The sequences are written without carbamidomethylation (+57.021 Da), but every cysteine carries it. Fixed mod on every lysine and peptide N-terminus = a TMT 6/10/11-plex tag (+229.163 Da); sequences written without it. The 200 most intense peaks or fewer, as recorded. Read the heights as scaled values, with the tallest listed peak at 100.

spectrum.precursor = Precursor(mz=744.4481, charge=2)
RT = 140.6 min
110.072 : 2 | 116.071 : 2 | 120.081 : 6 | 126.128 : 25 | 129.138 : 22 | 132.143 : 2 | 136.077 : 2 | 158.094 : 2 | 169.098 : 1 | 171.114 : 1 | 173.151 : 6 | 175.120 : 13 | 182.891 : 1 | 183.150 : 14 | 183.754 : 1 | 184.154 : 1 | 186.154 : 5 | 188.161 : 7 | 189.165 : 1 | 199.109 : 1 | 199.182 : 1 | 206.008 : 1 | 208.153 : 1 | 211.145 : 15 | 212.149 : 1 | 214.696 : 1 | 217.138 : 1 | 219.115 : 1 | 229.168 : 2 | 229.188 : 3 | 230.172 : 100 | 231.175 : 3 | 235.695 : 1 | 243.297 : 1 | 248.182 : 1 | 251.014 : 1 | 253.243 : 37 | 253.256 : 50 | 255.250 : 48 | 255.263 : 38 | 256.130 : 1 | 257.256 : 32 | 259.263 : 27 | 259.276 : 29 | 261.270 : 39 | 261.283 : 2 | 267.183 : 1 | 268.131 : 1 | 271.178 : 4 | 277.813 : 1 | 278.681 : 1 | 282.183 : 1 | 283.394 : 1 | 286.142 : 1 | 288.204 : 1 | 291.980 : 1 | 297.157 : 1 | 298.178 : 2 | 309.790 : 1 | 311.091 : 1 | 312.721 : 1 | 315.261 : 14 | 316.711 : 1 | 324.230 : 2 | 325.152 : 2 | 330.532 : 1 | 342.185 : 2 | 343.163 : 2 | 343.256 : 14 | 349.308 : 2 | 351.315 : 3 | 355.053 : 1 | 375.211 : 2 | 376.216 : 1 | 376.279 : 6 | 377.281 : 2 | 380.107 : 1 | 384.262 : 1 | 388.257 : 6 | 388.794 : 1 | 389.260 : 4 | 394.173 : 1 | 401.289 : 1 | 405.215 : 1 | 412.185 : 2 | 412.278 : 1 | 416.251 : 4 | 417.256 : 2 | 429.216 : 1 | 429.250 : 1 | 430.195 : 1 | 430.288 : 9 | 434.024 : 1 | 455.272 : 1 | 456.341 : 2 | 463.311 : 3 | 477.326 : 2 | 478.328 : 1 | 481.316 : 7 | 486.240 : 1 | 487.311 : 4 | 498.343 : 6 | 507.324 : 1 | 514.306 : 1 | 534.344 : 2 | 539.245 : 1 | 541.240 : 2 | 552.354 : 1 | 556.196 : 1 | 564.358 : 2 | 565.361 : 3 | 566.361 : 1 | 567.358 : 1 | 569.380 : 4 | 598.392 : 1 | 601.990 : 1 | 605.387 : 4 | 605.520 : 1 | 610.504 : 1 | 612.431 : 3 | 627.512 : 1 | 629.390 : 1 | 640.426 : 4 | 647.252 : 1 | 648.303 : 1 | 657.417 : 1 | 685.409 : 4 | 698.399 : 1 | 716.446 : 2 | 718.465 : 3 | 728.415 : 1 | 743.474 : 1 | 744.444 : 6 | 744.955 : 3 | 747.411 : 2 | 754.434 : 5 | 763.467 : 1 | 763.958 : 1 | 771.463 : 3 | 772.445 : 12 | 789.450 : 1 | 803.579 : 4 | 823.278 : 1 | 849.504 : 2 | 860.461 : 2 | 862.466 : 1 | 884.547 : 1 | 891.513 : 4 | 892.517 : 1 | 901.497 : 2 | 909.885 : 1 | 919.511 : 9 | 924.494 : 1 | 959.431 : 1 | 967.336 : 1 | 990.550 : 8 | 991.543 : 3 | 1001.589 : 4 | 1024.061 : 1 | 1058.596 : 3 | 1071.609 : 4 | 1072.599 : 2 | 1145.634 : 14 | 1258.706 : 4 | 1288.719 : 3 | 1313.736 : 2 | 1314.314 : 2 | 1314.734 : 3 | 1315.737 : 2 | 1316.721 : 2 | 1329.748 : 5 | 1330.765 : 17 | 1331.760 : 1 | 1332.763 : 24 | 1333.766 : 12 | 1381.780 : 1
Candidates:
1) LSGPTSFAPLIR (prob. 0.99)
Modifications: only the fixed ones
Molecular formula: C66[13C]4H115N16[15N]O18
Theoretical neutral mass: 1486.8711 Da
Mass error: +7.1 ppm
Explained intensity: 34%
Bond coverage: 10 of 11
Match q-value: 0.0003
Species: Mytilus galloprovincialis
Order taken from the database: P4-T5
Peak annotations:
120.08 F immonium
126.13 reporter
129.14 reporter
158.09 y1-NH3
175.12 y1
230.17 cleaved tag
231.18 cleaved tag isotope
271.18 y2-NH3
288.20 y2
315.26 a1
343.26 b1
384.26 y3-NH3
401.29 y3
412.28 b2-H2O
430.29 b2
481.32 y4-NH3
487.31 b3
498.34 y4
552.35 y5-NH3
569.38 y5
657.42 a5
685.41 b5
716.45 y6
744.44 precursor++
754.43 b6-H2O
772.45 b6
891.51 a7
892.52 a7 isotope
901.50 b7-H2O
919.51 b7
990.55 b8
1001.59 y9
1058.60 y10
1145.63 y11

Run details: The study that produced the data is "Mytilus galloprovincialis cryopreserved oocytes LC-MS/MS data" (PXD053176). Species: Mytilus galloprovincialis. Recorded for this sample: material: oocytes; multiplexed conditions: seawater control, DMSO 1.5 M, ethylene glycol 1.5 M, each cryoprotectant with flash freezing or monitored slow freezing; fraction: 8. Proteins were subjected to digestion with trypsin. MS used: LTQ Orbitrap Elite.